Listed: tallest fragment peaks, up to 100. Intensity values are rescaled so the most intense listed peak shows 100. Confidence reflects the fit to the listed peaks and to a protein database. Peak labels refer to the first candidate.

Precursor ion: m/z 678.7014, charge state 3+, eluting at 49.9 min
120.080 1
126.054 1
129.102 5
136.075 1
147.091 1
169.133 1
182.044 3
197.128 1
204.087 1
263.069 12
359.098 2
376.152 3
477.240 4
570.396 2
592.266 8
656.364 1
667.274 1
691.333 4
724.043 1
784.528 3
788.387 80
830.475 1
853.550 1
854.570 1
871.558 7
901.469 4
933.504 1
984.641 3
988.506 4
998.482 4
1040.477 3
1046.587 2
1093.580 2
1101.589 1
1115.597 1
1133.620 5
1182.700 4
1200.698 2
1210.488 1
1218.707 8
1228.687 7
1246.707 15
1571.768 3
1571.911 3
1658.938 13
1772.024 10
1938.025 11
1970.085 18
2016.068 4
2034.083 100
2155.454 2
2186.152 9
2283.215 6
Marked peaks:
prec	2034.083
y7	788.387
b11	1246.707
y15	1658.938
b2	263.069
y16	1772.024
a11	1218.707
y5	592.266
b11-18	1228.687
b10	1133.620
y4	477.240
b11-64	1182.700
y8	901.469
y6	691.333
y9	988.506
y14	1571.911
b3	376.152
b9	1046.587
int(PV-28)	169.133
y10	1101.589
int(PV)	197.128
b8	933.504
Likeliest peptide: DM(+15.99)ISTLKKISIPVDTSNR, 99%
PTMs: oxidation on M2; Elemental formula: C86H152N24O30S; Bond coverage: 10 of 17; Taxon: Bos taurus; Neutral mass: 2033.082 Da

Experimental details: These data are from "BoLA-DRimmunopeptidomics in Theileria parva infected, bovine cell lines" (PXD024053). The sample was taken from Bos taurus. Protease: none.